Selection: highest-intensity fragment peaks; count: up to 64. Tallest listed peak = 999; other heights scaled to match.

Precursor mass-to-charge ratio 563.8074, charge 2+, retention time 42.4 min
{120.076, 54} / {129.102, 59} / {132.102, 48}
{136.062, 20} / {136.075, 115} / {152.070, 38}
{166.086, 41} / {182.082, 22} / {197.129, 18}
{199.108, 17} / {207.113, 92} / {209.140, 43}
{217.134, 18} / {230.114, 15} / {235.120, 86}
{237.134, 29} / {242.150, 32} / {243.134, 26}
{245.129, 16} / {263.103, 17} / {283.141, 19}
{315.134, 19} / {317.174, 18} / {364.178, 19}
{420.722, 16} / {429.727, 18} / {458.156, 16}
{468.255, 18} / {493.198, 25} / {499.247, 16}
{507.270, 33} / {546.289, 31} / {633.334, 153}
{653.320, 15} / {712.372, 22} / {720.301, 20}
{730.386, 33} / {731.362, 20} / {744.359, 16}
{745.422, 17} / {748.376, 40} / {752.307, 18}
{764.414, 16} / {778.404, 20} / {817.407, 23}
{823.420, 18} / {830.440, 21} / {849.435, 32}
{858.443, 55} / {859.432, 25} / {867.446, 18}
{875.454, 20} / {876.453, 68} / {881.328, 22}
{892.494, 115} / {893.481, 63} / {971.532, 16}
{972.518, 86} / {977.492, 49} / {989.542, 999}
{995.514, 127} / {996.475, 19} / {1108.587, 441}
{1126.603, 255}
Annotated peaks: y1 = 132.10 | internal PF-CO = 217.13 | internal TQ = 230.11 | b2 = 235.12 | y2-H2O = 242.15 | y2-NH3 = 243.13 | internal PF = 245.13 | b3-H2O = 364.18 | b5 = 653.32 | internal PFRDLT = 730.39 | y6 = 745.42 | b7-H2O = 849.44 | b7 = 867.45 | y7-NH3 = 875.45 | y7 = 892.49 | y8-H2O = 971.53 | y8-NH3 = 972.52 | b8-H2O = 977.49 | y8 = 989.54 | b8 = 995.51 | parent = 1126.60
Candidate: HPFRDLTQL (0.99)
Mods: none
Chemical formula: C51H79N15O14
Theoretical neutral mass: 1125.5931 Da
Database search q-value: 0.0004
Stretches of unproven order: R4-D5, L6-T7

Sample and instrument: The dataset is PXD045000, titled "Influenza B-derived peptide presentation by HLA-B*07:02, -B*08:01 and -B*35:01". The sample derives from Homo sapiens. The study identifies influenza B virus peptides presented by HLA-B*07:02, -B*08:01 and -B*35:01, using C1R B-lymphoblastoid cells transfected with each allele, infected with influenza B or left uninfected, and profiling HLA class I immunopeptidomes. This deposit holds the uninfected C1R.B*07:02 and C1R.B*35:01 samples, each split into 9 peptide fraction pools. Sample details: strain: C1R.B*35:01; material: B-lymphoblastoid cells; genotype: transfected with HLA-B*35:01; treatment: uninfected; extract: HLA class I peptides immunopurified with W6/32 antibody; fraction: pool 9. Peptides analyzed as is, no protease digest. The instrument in this experiment was Q Exactive.